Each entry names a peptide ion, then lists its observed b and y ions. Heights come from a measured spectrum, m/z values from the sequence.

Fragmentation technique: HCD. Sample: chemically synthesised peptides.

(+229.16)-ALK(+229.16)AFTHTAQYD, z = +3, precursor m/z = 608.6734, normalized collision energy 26
m/z: 134.045; intensity: 6; id: y1
m/z: 297.108; intensity: 29; id: y2
m/z: 425.167; intensity: 21; id: y3
m/z: 496.204; intensity: 6; id: y4
m/z: 545.855; intensity: 24; id: b6^2
m/z: 597.251; intensity: 6; id: y5
m/z: 614.384; intensity: 76; id: b7^2
m/z: 664.908; intensity: 59; id: b8^2
m/z: 700.427; intensity: 100; id: b9^2
m/z: 764.456; intensity: 68; id: b10^2

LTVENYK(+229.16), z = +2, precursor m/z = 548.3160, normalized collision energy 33
m/z: 215.139; intensity: 34; id: b2
m/z: 376.276; intensity: 96; id: y1
m/z: 441.250; intensity: 3; id: y5^2
m/z: 443.250; intensity: 7; id: b4
m/z: 539.339; intensity: 65; id: y2
m/z: 557.293; intensity: 2; id: b5
m/z: 653.382; intensity: 100; id: y3
m/z: 720.356; intensity: 2; id: b6
m/z: 782.425; intensity: 86; id: y4
m/z: 881.493; intensity: 34; id: y5
m/z: 982.541; intensity: 4; id: y6

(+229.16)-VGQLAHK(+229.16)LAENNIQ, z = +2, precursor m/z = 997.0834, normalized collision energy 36
m/z: 147.076; intensity: 6; id: y1
m/z: 260.160; intensity: 3; id: y2
m/z: 329.239; intensity: 21; id: b1
m/z: 386.260; intensity: 13; id: b2
m/z: 514.319; intensity: 28; id: b3
m/z: 596.882; intensity: 41; id: b7^2
m/z: 627.403; intensity: 25; id: b4
m/z: 653.424; intensity: 39; id: b8^2
m/z: 688.943; intensity: 25; id: b9^2
m/z: 698.440; intensity: 28; id: b5
m/z: 753.464; intensity: 29; id: b10^2
m/z: 810.485; intensity: 35; id: b11^2
m/z: 835.499; intensity: 14; id: b6
m/z: 867.507; intensity: 100; id: b12^2
m/z: 924.049; intensity: 22; id: b13^2
m/z: 1158.668; intensity: 6; id: y8
m/z: 1192.757; intensity: 6; id: b7
m/z: 1295.727; intensity: 7; id: y9
m/z: 1305.841; intensity: 2; id: b8
m/z: 1366.764; intensity: 3; id: y10
m/z: 1479.848; intensity: 2; id: y11
m/z: 1664.928; intensity: 4; id: y13

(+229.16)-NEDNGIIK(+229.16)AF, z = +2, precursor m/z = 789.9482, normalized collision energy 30
m/z: 344.213; intensity: 21; id: b1
m/z: 473.256; intensity: 20; id: b2
m/z: 588.283; intensity: 73; id: b3
m/z: 594.381; intensity: 35; id: y3
m/z: 671.890; intensity: 100; id: b8^2
m/z: 702.326; intensity: 13; id: b4
m/z: 707.409; intensity: 76; id: b9^2
m/z: 759.347; intensity: 13; id: b5
m/z: 820.549; intensity: 5; id: y5
m/z: 872.431; intensity: 26; id: b6
m/z: 877.571; intensity: 11; id: y6
m/z: 985.515; intensity: 21; id: b7
m/z: 991.614; intensity: 37; id: y7
m/z: 1106.641; intensity: 12; id: y8
m/z: 1235.683; intensity: 8; id: y9

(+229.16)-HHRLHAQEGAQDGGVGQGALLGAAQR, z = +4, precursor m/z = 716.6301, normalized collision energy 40
m/z: 175.119; intensity: 26; id: y1
m/z: 303.178; intensity: 4; id: y2
m/z: 330.698; intensity: 1; id: b3^2
m/z: 367.229; intensity: 13; id: b1
m/z: 374.215; intensity: 8; id: y3
m/z: 413.562; intensity: 2; id: b8^3
m/z: 432.569; intensity: 12; id: b9^3
m/z: 445.252; intensity: 13; id: y4
m/z: 455.770; intensity: 10; id: b5^2
m/z: 491.288; intensity: 7; id: b6^2
m/z: 498.934; intensity: 5; id: b11^3
m/z: 502.273; intensity: 96; id: y5
m/z: 504.288; intensity: 4; id: b2
m/z: 537.276; intensity: 8; id: b12^3
m/z: 555.318; intensity: 17; id: b7^2
m/z: 556.284; intensity: 7; id: b13^3
m/z: 575.291; intensity: 10; id: b14^3
m/z: 608.313; intensity: 2; id: b15^3
m/z: 615.357; intensity: 58; id: y6
m/z: 619.839; intensity: 20; id: b8^2
m/z: 627.321; intensity: 3; id: b16^3
m/z: 648.350; intensity: 32; id: b9^2
m/z: 660.389; intensity: 5; id: b3
m/z: 683.868; intensity: 42; id: b10^2
m/z: 689.014; intensity: 13; id: b18^3
m/z: 728.441; intensity: 40; id: y7
m/z: 747.897; intensity: 29; id: b11^2
m/z: 773.473; intensity: 3; id: b4
m/z: 799.478; intensity: 15; id: y8
m/z: 805.411; intensity: 46; id: b12^2
m/z: 833.922; intensity: 22; id: b13^2
m/z: 856.500; intensity: 56; id: y9
m/z: 862.432; intensity: 100; id: b14^2
m/z: 910.532; intensity: 7; id: b5
m/z: 911.967; intensity: 18; id: b15^2
m/z: 940.477; intensity: 13; id: b16^2
m/z: 981.569; intensity: 5; id: b6
m/z: 984.559; intensity: 9; id: y10
m/z: 1004.507; intensity: 4; id: b17^2
m/z: 1033.017; intensity: 5; id: b18^2
m/z: 1041.580; intensity: 28; id: y11
m/z: 1046.020; intensity: 2; id: y22^2
m/z: 1068.536; intensity: 4; id: b19^2
m/z: 1109.628; intensity: 3; id: b7
m/z: 1238.670; intensity: 2; id: b8
m/z: 1366.729; intensity: 2; id: b10

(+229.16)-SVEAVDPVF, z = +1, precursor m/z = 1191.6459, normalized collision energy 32
m/z: 317.202; intensity: 7; id: b1
m/z: 362.207; intensity: 2; id: y3
m/z: 416.271; intensity: 9; id: b2
m/z: 545.313; intensity: 30; id: b3
m/z: 616.350; intensity: 44; id: b4
m/z: 715.419; intensity: 26; id: b5
m/z: 830.446; intensity: 100; id: b6
m/z: 927.498; intensity: 4; id: b7
m/z: 1026.567; intensity: 5; id: b8

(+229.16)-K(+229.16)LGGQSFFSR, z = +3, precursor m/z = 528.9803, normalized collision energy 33
m/z: 175.119; intensity: 61; id: y1
m/z: 262.151; intensity: 5; id: y2
m/z: 294.218; intensity: 30; id: b1^2
m/z: 350.760; intensity: 22; id: b2^2
m/z: 379.270; intensity: 20; id: b3^2
m/z: 407.781; intensity: 13; id: b4^2
m/z: 409.219; intensity: 7; id: y3
m/z: 471.810; intensity: 36; id: b5^2
m/z: 515.326; intensity: 93; id: b6^2
m/z: 556.288; intensity: 9; id: y4
m/z: 587.428; intensity: 3; id: b1
m/z: 588.861; intensity: 100; id: b7^2
m/z: 643.320; intensity: 14; id: y5
m/z: 662.395; intensity: 56; id: b8^2
m/z: 705.911; intensity: 48; id: b9^2
m/z: 771.378; intensity: 4; id: y6
m/z: 828.400; intensity: 11; id: y7
m/z: 885.421; intensity: 25; id: y8
m/z: 998.505; intensity: 17; id: y9

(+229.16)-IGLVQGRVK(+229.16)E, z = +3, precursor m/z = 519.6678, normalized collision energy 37
m/z: 148.060; intensity: 9; id: y1
m/z: 343.254; intensity: 21; id: b1
m/z: 380.748; intensity: 6; id: y4^2
m/z: 400.276; intensity: 21; id: b2
m/z: 409.258; intensity: 6; id: y5^2
m/z: 477.308; intensity: 27; id: b7^2
m/z: 505.318; intensity: 55; id: y2
m/z: 513.360; intensity: 100; id: b3
m/z: 522.822; intensity: 6; id: y7^2
m/z: 579.364; intensity: 6; id: y8^2
m/z: 604.387; intensity: 45; id: y3
m/z: 607.875; intensity: 70; id: y9^2
m/z: 612.428; intensity: 67; id: b4
m/z: 740.487; intensity: 15; id: b5
m/z: 797.508; intensity: 6; id: b6
m/z: 817.509; intensity: 6; id: y5
m/z: 945.568; intensity: 6; id: y6
m/z: 1044.636; intensity: 6; id: y7
m/z: 1214.742; intensity: 6; id: y9